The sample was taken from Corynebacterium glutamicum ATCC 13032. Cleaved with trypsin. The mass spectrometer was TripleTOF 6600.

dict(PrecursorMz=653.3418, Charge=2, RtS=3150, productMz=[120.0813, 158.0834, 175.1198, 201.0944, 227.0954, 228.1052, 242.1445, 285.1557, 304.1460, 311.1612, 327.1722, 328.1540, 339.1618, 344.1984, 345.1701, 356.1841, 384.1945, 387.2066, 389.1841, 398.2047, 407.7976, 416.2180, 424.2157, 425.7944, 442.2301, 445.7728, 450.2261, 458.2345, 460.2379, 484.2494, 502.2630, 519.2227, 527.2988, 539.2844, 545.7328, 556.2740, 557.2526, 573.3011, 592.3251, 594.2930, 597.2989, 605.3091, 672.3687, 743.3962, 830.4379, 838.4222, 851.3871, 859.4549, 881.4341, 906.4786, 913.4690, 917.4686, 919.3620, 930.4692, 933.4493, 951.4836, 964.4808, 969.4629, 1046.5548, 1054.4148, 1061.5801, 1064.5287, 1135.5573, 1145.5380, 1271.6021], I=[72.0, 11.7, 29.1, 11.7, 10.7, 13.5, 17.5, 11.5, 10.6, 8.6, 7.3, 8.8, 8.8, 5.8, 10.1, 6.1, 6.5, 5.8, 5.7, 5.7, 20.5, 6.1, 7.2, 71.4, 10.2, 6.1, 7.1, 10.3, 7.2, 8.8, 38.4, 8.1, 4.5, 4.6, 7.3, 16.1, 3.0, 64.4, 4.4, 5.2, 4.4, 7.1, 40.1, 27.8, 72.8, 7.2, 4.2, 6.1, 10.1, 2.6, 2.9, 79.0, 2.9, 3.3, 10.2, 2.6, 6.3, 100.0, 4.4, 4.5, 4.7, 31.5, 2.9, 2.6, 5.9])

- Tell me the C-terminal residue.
  Arginine, symbol R.

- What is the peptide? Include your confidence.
  AGLFSSAVAPTER
Reliability: 99%
Close rivals: none in contention

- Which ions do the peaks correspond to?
  175.12 -> y1 | 502.26 -> y4 | 573.30 -> y5 | 672.37 -> y6 | 830.44 -> y8 | 917.47 -> y9 | 1064.53 -> y10 | 484.25 -> y4-H2O | 556.27 -> y5-NH3 | 458.23 -> b5-H2O | 120.08 -> immonium F